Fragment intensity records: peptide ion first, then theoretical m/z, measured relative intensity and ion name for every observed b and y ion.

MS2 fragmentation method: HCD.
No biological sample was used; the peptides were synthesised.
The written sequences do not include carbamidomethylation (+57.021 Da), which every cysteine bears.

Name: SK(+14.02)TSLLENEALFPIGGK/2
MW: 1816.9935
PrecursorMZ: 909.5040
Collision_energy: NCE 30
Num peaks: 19
204.134 40 y2
230.150 50 b2
261.156 380 y3
374.240 50 y4
471.293 999 y5
531.314 50 b5
618.361 280 y6
644.398 50 b6
773.440 50 b7
887.483 60 b8
1016.526 60 b9
1045.568 50 y10
1087.563 210 b10
1174.610 80 y11
1200.647 300 b11
1287.694 60 y12
1347.715 390 b12
1487.810 50 y14
1557.852 60 b14

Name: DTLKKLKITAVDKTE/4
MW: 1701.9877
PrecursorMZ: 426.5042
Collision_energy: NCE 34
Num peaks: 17
148.060 679 y1
217.082 260 b2
246.619 20 y4²⁺
249.108 180 y2
296.153 70 y5²⁺
350.224 20 b6²⁺
377.203 230 y3
414.271 130 b7²⁺
470.813 80 b8²⁺
492.230 999 y4
521.337 130 b9²⁺
556.856 829 b10²⁺
586.356 20 b5
591.298 210 y5
662.336 20 y6
699.440 50 b6
940.619 20 b8

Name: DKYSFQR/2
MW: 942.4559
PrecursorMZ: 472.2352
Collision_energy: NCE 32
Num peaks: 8
175.119 210 y1
244.129 130 b2
303.178 30 y2
407.193 70 b3
414.722 80 y6²⁺
450.246 120 y3
537.278 549 y4
700.341 999 y5

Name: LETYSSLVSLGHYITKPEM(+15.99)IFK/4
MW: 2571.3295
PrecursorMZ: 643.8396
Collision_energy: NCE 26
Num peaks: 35
147.113 50 y1
243.134 819 b2
294.181 20 y2
344.182 130 b3
390.702 60 y6²⁺
454.749 20 y7²⁺
505.273 20 y8²⁺
531.622 20 y13³⁺
560.632 70 y14³⁺
561.815 20 y9²⁺
593.655 60 y15³⁺
631.350 60 y16³⁺
643.347 250 y10²⁺
644.333 539 b12²⁺
660.361 130 y17³⁺
689.371 330 y18³⁺
711.876 30 y11²⁺
740.387 230 y12²⁺
743.726 270 y19³⁺
777.408 999 y20³⁺
780.396 90 y6
782.406 10 b14²⁺
796.929 140 y13²⁺
820.422 150 y21³⁺
832.930 10 b15²⁺
840.445 639 y14²⁺
889.979 400 y15²⁺
908.491 40 y7
946.521 150 y16²⁺
990.037 140 y17²⁺
1009.539 30 y8
1033.553 490 y18²⁺
1115.085 30 y19²⁺
1122.623 10 y9
1422.745 10 y11

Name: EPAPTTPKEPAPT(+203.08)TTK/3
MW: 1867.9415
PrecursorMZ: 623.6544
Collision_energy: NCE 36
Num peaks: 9
147.113 619 y1
175.108 60 y3²⁺
227.103 140 b2
248.160 999 y2
327.171 50 y4²⁺
349.208 809 y3
786.412 60 y13²⁺
822.436 490 b8
1272.668 110 y10

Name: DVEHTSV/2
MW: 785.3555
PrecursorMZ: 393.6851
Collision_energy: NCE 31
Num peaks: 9
118.086 999 y1
205.118 285 y2
215.103 428 b2
306.166 71 y3
443.225 285 y4
481.204 285 b4
572.267 642 y5
582.252 285 b5
669.284 71 b6